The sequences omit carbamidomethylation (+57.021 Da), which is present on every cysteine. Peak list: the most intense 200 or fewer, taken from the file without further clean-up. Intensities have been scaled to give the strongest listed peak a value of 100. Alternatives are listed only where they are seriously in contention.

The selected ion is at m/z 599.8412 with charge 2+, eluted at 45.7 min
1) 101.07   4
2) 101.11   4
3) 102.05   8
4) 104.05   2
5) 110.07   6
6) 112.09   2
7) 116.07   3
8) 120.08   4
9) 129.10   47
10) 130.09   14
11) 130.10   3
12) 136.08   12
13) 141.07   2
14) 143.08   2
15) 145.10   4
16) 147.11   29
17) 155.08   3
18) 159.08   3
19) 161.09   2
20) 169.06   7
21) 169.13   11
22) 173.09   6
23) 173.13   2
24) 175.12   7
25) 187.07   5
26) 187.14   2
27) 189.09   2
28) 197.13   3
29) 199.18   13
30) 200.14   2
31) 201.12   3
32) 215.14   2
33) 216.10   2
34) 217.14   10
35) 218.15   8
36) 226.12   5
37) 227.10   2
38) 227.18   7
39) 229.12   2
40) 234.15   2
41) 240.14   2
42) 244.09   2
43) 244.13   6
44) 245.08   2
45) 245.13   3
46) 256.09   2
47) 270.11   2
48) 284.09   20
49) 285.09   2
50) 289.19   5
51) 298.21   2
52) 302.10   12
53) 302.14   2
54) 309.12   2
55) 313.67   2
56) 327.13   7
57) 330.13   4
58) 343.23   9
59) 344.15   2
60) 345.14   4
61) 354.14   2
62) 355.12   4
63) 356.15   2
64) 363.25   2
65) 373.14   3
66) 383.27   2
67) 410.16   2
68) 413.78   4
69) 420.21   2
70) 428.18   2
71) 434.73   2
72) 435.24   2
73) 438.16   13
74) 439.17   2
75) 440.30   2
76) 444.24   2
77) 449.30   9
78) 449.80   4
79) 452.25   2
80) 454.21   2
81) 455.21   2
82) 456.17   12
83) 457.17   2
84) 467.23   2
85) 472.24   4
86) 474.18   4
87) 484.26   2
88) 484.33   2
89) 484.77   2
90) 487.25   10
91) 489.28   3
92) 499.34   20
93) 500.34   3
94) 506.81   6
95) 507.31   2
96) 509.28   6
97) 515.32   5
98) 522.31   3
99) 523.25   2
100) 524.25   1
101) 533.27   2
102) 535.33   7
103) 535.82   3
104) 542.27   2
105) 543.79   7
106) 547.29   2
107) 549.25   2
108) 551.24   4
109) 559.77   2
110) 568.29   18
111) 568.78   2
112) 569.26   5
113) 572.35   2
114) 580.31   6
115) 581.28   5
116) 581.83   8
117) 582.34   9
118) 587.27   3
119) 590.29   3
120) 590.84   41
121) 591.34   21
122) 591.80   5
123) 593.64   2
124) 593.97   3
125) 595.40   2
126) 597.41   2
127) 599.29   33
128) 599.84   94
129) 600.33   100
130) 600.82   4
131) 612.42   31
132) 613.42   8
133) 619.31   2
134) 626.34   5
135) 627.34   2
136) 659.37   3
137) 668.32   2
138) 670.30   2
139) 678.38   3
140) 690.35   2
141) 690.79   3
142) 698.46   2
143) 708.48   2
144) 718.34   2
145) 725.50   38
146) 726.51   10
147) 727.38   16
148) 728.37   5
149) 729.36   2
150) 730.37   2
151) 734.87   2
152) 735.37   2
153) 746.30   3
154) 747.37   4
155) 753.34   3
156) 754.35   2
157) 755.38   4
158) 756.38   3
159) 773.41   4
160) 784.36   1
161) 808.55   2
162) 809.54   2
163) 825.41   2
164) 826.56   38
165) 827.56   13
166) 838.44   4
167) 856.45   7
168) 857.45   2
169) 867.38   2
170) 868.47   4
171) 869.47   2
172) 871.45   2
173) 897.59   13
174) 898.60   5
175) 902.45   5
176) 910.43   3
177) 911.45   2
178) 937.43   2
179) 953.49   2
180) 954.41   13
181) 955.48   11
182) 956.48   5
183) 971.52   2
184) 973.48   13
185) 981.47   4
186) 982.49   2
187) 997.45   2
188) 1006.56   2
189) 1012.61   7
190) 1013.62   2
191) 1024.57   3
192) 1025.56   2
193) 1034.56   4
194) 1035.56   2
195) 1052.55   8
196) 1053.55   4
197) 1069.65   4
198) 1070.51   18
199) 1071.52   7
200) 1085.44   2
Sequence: EGDATLIRPVK
How sure: high
Modified residues: none | Formula: C52H91N15O17 | Intensity explained: 43% | Bonds covered: 10 of 10 | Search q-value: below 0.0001
Identified fragments:
  129.10 y1-H2O
  590.84 parent-H2O 2+
  725.50 y6
  826.56 y7
  612.42 y5
  147.11 y1
  591.34 parent-H2O 2+ isotope
  499.34 y4
  284.09 b3-H2O
  130.09 y1-NH3
  897.59 y8
  199.18 int LI-CO
  827.56 y7 isotope
  456.17 b5-H2O
  302.10 b3
  169.13 int PV-CO
  726.51 y6 isotope
  449.30 y8 2+
  343.23 y3
  102.05 a1
  613.42 y5 isotope
  535.33 y10 2+
  856.45 b8
  169.06 b2-H2O
  227.18 int LI
  1012.61 y9
  173.09 int AT
  506.81 y9 2+
  569.26 b6-H2O
  187.07 b2
  101.11 Imm-K
  838.44 b8-H2O
  413.78 y7 2+
  355.12 b4-H2O
  1034.56 b10-H2O
  474.18 b5
  449.80 y8 2+ isotope
  345.14 a4
  145.10 int AT-CO
  159.08 a2
  500.34 y4 isotope
  197.13 int PV
  373.14 b4
  587.27 b6
  155.08 int AT-H2O
  130.10 y1-H2O isotope
  857.45 b8 isotope
  420.21 b8-NH3 2+
  507.31 y9 2+ isotope
  1013.62 y9 isotope
  1035.56 b10-H2O isotope
  440.30 y8-H2O 2+
  457.17 b5-H2O isotope
  215.14 int TL
  244.09 int GDA
  708.48 y6-NH3
  363.25 y6 2+
  808.55 y7-H2O
  285.09 b3-H2O isotope
  112.09 Imm-R-NH3
  187.14 int TL-CO
  953.49 b9
Looks chimeric with: KDEVFAGYAAK/2 at m/z 599.81, with y2 218.15, b2 244.13, y3 289.19, y4 452.25, b4 472.24, y5 509.28, y6 580.31, b5 619.31, b6 690.35, y7 727.38, b7 747.37, b8 910.43, b9 981.47, y10 1070.51

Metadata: Proteolytic enzyme: trypsin. Spectra were recorded on Orbitrap Exploris 480 using HCD fragmentation.